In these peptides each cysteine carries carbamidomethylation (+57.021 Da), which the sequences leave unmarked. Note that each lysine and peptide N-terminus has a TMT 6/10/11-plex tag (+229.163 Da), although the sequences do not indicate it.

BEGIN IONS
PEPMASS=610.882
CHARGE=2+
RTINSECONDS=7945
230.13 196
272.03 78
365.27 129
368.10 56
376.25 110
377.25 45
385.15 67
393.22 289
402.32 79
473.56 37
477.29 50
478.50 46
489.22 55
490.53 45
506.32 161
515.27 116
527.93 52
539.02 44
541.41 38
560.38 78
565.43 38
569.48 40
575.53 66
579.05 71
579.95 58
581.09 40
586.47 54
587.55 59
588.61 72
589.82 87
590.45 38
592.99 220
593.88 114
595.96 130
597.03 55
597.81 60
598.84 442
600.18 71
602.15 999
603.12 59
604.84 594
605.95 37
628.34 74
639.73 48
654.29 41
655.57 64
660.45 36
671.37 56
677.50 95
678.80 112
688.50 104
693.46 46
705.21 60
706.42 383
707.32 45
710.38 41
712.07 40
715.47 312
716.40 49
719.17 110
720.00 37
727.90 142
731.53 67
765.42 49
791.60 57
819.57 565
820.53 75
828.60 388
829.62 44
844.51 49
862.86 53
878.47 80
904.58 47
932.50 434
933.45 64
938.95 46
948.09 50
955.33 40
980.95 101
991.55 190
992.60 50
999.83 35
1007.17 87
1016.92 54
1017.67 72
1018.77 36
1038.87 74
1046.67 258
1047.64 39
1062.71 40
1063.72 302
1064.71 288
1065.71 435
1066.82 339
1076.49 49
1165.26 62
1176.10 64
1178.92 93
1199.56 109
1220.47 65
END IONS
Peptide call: YLSLILNR (confidence 99%)
PTMs: only the fixed ones | Formula: C54[13C]4H98N13[15N]O14 | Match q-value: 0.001 | Protein: Albumin (ALB, P02769) | Species: Bos taurus | Precursor neutral mass: 1219.749 Da
Peaks accounted for: [(365.27, "a1"), (393.22, "b1"), (402.32, "y3"), (506.32, "b2"), (515.27, "y4"), (565.43, "a3"), (602.15, "parent-H2O++"), (628.34, "y5"), (688.50, "b4-H2O"), (706.42, "b4"), (707.32, "b4 isotope"), (715.47, "y6"), (716.40, "y6 isotope"), (819.57, "b5"), (820.53, "b5 isotope"), (828.60, "y7"), (829.62, "y7 isotope"), (904.58, "a6"), (932.50, "b6"), (933.45, "b6 isotope"), (1046.67, "b7"), (1047.64, "b7 isotope")]

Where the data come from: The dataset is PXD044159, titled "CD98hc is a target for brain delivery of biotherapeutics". Sample species: Homo sapiens. The proteins underwent trypsin digestion. Peptides were fragmented with CID and the spectra were recorded on Orbitrap Fusion. The fragment scans are low resolution (about ±0.5 m/z).